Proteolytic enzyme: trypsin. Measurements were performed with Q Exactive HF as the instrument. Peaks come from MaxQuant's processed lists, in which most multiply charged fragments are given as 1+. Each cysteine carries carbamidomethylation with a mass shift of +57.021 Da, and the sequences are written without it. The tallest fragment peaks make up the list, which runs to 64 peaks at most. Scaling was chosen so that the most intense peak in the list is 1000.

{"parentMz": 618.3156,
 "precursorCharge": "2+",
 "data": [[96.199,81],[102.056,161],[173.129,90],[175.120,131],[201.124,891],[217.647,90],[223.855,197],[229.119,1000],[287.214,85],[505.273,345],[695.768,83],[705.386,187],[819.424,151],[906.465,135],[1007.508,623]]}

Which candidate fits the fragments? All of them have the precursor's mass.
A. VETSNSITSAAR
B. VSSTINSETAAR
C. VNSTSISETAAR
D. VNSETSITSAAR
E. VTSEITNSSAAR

A, VETSNSITSAAR. Matched b and y ions stand at 7 for A, 1 for B, 1 for C, 3 for D and 3 for E.

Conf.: confident
Peak assignments:
  175.120 y1
  505.273 y5
  705.386 y7
  819.424 y8
  906.465 y9
  1007.508 y10
  229.119 b2
  201.124 a2
  102.056 imm(E)